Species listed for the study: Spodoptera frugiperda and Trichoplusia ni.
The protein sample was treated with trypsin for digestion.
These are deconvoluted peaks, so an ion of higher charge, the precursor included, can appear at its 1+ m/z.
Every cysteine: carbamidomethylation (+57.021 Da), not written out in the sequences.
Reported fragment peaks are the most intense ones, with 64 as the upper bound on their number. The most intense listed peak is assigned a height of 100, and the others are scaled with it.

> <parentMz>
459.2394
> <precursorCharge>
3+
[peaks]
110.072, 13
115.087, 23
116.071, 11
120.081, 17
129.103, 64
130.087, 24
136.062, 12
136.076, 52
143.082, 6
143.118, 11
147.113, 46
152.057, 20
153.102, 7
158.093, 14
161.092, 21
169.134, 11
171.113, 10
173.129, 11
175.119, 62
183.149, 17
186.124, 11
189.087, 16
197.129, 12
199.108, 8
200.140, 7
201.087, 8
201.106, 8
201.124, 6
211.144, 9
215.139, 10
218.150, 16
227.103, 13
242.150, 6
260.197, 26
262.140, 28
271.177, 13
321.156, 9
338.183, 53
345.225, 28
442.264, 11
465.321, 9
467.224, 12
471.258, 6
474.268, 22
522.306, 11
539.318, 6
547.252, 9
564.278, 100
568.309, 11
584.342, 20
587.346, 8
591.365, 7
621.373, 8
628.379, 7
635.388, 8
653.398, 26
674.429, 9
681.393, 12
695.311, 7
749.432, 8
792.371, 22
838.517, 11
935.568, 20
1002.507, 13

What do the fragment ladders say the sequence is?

At charge 3+, a precursor m/z of 459.2394 gives a neutral mass of 1374.696 Da.

y ladder, read from the C-terminal end, beginning with water plus a proton (19.018):
y1 175.119: +156.101 = R
y2 338.183: +163.064 = Y
y3 467.224: +129.041 = E
y4 564.278: +97.054 = P
y6 792.371: +228.093 = possibly D + L/I, or E + V, or M + P, or N + N (order not shown)
y8 1002.507: +210.136 = possibly L/I + P (order not shown)
Step from the last y ion to MH+: 373.20 = an unresolved gap

b-ion series, N-terminus onward, starting at 1.007 (a proton):
b2 189.087: +188.080 = possibly G + M, or S + T (order not shown)
b? 471.258: +282.171 = an unresolved gap
b? 584.342: +113.084 = L/I
b? 681.393: +97.051 = P

Given the precursor mass, the b ion at 189.087 and the y ion at 1002.507 break bonds that are 185.12 apart: possibly G + K (order not shown)
Given the precursor mass, the b ion at 471.258 and the y ion at 1002.507 break bonds that are 97.05 apart: P
Given the precursor mass, the b ion at 681.393 and the y ion at 564.278 break bonds that are 131.04 apart: M

Result: [188.080 Da][185.12 Da]PLPMPEYR, incomplete where a mass is shown. Leu and Ile weigh the same, so both are written L.

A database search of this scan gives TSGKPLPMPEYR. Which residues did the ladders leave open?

- TS: calculated 188.080, observed 188.080
- GK: calculated 185.116, observed 185.12
Calculated mass 1374.697 Da; observed 1374.696 Da.

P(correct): 0.99
Interpreted peaks:
136.076 → imm. Y
158.093 → y1-NH3
161.092 → a2
175.119 → y1
189.087 → b2
321.156 → y2-NH3
338.183 → y2
467.224 → y3
471.258 → b5
547.252 → y4-NH3
564.278 → y4
584.342 → b6
653.398 → a7
681.393 → b7
792.371 → y6
1002.507 → y8